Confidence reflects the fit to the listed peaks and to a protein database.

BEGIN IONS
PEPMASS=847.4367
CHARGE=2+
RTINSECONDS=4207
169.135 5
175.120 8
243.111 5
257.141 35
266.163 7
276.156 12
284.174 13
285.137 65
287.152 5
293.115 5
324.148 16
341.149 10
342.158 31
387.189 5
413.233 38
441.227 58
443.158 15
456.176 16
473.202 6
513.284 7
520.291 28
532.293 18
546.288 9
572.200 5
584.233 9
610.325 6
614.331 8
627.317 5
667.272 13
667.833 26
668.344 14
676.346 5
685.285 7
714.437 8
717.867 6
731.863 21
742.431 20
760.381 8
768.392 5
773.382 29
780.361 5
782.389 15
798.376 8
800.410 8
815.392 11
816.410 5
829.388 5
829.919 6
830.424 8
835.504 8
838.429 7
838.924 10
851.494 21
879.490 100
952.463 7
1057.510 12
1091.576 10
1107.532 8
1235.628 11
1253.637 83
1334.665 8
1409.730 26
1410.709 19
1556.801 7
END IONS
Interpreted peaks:
284.17	y2
513.28	y5
614.33	y6
800.41	y7
1057.51	y10
1253.64	y12
627.32	y12^2
1409.73	y14
1556.80	y15
285.14	b2
342.16	b3
441.23	b4
266.16	y2-H2O
1235.63	y12-H2O
668.34	y13-NH3^2
324.15	b3-H2O
257.14	a2
413.23	a4
838.43	parent-H2O^2
838.92	parent-NH3^2
Likeliest peptide: HFGVPVGAEWTGTAHK
ID confidence: highly likely, 90%
Chemical formula: C78H112N22O21
Precursor error: +12.7 ppm
Cleavages seen: 9 of 15
Neutral mass: 1692.859 Da
Cleavage: one end was not made by the enzyme

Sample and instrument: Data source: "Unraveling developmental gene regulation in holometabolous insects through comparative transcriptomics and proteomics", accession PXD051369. Material from Bombyx mori was analysed. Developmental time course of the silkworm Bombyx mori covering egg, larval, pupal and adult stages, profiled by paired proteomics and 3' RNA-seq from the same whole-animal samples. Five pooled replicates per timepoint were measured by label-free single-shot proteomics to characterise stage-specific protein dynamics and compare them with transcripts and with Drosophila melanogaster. Recorded for this sample: material: whole animal; time: egg, freshly laid (white); stage: egg. Digestion protease: trypsin. Precursors were fragmented using HCD; instrument: Orbitrap Exploris 480.